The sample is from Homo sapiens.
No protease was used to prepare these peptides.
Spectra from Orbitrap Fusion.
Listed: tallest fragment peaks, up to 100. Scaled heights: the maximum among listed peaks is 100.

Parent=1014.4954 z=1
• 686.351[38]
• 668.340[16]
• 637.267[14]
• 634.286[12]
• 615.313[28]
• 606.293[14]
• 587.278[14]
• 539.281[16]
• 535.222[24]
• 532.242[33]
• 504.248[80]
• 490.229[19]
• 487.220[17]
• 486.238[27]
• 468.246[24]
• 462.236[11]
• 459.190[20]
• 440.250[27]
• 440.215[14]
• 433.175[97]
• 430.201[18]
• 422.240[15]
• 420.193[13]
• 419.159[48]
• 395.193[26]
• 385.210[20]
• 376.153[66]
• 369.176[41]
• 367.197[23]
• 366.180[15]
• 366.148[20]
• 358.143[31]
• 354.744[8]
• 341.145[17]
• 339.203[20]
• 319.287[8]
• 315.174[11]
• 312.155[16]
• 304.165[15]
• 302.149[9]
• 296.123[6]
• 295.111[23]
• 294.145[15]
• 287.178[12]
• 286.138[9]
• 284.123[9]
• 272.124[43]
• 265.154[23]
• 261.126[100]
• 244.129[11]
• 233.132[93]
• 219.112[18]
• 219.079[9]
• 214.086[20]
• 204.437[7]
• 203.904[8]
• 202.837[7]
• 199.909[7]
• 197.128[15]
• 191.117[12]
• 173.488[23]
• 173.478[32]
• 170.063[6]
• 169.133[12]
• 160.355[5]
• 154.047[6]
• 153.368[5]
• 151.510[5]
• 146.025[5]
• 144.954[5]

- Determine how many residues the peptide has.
  Residue count: 9.

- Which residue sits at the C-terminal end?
  V = valine.

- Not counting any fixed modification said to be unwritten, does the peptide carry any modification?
  Yes, as follows: oxidation on M1.

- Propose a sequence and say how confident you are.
  1) M(+15.99)LDGVFAFV, probability 0.98

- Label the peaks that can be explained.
  265.154 is y2, 261.126 is b2, 376.153 is b3, 433.175 is b4, 532.242 is b5, 197.128 is b2-64, 312.155 is b3-64, 369.176 is b4-64, 468.246 is b5-64, 615.313 is b6-64, 686.351 is b7-64, 233.132 is a2, 504.248 is a5, 272.124 is int. DGV, 286.138 is int. LDG, 304.165 is int. GVF, 366.180 is int. FAF, 385.210 is int. LDGV

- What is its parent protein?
  Asparagine synthetase [glutamine-hydrolyzing] (ASNS, P08243), residues 116 to 124.

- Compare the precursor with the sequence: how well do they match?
  Theoretical m/z = 1014.4965, thus error = -1.1 ppm.

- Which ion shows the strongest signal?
  m/z 261.126 represents b2, namely the first 2 residues (ML), charge 1+.

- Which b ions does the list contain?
  b2, b3, b4 and b5.